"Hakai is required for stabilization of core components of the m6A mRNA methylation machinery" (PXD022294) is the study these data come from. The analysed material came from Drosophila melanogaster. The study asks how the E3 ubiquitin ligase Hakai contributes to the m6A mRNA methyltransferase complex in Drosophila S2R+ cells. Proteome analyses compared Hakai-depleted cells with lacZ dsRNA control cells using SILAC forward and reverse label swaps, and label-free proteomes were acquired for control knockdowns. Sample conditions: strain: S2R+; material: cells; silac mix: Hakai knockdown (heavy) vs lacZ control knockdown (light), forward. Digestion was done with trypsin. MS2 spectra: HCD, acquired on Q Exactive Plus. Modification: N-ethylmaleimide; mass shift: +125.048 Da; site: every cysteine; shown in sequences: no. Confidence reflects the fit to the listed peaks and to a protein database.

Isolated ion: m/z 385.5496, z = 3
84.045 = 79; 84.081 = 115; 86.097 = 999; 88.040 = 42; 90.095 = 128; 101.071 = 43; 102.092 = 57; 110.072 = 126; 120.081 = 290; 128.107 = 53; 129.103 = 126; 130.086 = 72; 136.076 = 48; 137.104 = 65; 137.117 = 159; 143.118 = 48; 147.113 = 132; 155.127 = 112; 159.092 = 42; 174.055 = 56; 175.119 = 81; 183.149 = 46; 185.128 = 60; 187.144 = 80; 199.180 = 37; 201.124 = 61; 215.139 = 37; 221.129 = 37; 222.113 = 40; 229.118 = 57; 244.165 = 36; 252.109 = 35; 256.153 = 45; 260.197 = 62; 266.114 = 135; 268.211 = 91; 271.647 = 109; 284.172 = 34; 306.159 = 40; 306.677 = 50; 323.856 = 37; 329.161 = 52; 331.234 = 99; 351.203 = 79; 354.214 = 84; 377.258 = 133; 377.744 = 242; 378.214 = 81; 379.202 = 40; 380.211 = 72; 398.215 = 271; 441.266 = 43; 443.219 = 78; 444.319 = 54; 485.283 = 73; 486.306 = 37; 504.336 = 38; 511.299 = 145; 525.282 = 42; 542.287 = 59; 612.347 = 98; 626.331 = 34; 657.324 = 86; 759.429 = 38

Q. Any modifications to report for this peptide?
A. Modifications to report: none.

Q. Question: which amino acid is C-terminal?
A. Lysine, symbol K.

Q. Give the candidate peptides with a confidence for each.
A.
#1 QGPLFTLGGHK - confident, 99%

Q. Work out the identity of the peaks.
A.
- y1, 147.113
- y2, 284.172
- y4, 398.215
- y5, 511.299
- y5++, 256.153
- y6, 612.347
- y6++, 306.677
- y7++, 380.211
- y9++, 485.283
- y9+++, 323.856
- y1-H2O, 129.103
- y1-NH3, 130.086
- b3-NH3, 266.114
- b4-H2O, 378.214
- b4-NH3, 379.202
- b5-H2O, 525.282
- b6-H2O, 626.331
- a1, 101.071
- TL-CO internal, 187.144
- TL internal, 215.139
- GGH internal, 252.109
- Imm-Q-NH3, 84.045
- Imm-K-NH3, 84.081
- Imm-L/I, 86.097
- Imm-H, 110.072
- Imm-F, 120.081